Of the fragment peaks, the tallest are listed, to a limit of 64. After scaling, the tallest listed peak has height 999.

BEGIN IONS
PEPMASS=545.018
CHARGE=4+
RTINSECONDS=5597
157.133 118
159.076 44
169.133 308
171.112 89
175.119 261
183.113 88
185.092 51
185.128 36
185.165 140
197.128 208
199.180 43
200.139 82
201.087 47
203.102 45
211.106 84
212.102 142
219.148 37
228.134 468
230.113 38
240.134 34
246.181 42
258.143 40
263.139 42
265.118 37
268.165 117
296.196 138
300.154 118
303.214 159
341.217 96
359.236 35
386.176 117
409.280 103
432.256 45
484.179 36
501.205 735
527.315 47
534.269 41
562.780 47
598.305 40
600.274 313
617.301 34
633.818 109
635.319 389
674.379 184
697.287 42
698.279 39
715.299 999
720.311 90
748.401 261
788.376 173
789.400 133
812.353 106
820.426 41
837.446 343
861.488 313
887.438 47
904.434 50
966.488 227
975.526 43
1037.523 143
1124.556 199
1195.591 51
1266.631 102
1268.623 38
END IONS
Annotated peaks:
* 159.076 = internal-AS
* 169.133 = internal-PV-28
* 171.112 = internal-VA
* 175.119 = y1
* 197.128 = internal-PV
* 201.087 = internal-AE
* 212.102 = internal-AAS-18
* 230.113 = internal-AAS
* 240.134 = internal-EK-18
* 258.143 = internal-EK
* 268.165 = internal-PVA
* 303.214 = y2
* 386.176 = b3
* 432.256 = y3
* 484.179 = b4-17
* 501.205 = b4
* 562.780 = y9^2+
* 598.305 = y10^2+
* 600.274 = b5
* 633.818 = y11^2+
* 674.379 = y5
* 697.287 = b6-18
* 698.279 = b6-17
* 715.299 = b6
* 789.400 = y14^2+
* 812.353 = b7
* 820.426 = y6-17
* 837.446 = y6
* 887.438 = y16-18^2+
* 966.488 = y7
* 1037.523 = y8
* 1124.556 = y9
* 1195.591 = y10
* 1266.631 = y11
Peptide call: RNDDVDPVAASAEYELEKR (99%)
Matched intensity: 63% | Bond coverage: 15 of 18 | Protein's organism: Mus musculus | Neutral mass: 2176.043 Da | Order not fixed by the main ion series: R1-D3, E15-L16

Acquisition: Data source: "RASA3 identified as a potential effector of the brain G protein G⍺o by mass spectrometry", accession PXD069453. Material from Mus musculus was analysed. Recorded for this sample: material: whole brain lysate immunoprecipitate; treatment: control IgG IP; extract: gel plug in-gel tryptic digest. Proteolysis was carried out with trypsin. The instrument was Q Exactive Plus.